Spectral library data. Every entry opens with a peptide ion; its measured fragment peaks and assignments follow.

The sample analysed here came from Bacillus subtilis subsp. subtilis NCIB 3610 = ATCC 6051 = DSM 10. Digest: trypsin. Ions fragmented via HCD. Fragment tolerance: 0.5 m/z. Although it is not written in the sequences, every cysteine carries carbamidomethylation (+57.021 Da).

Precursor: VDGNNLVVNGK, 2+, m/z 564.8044
201.11	27
204.09	47 <y2>
209.20	59
211.09	26
213.07	28
215.07	65 <b2>
217.14	43
227.22	28
228.18	26
229.18	26
230.24	28
237.16	66
244.12	57 <a3>
245.22	24
246.17	25
255.19	24
256.19	51
258.05	23
267.10	24
272.07	47 <b3>
301.22	47
318.13	100 <y3>
323.19	31
325.19	25
327.10	26
341.13	24
345.15	35
354.08	23
355.26	28
367.09	24
382.13	28
383.10	42
391.20	29
394.07	27
396.14	33
399.21	33 <y4-H2O>
400.17	45
401.08	25
403.94	32
412.28	36
413.17	23
417.25	84 <y4>
419.25	29
421.09	29
422.26	27
425.19	25
426.17	29
428.15	25
434.91	36
436.06	32
437.25	28
444.21	50
448.01	26
452.11	29
456.97	24
462.00	40
464.27	24
468.83	34
470.65	28
478.94	33
479.93	47
481.20	25
482.96	46
498.12	29
499.38	46
501.02	28
508.08	28
512.17	32
516.22	72 <y5>
517.10	35
524.99	41
526.06	35
537.10	30
547.19	61
548.15	28
551.05	29
555.81	38 <p-H2O 2+>
589.06	30
596.11	29
616.32	52
639.30	41
641.21	48
667.23	27
695.30	37
696.45	26
702.12	26
709.36	24
710.22	24
715.26	30
743.52	34 <y7>
754.32	26
841.37	38
873.29	24
912.26	38
913.33	35
914.35	66 <y9>
915.45	36 <y9 iso1>
944.36	34
1015.29	33
1029.39	24 <y10>
Estimated confidence: 99%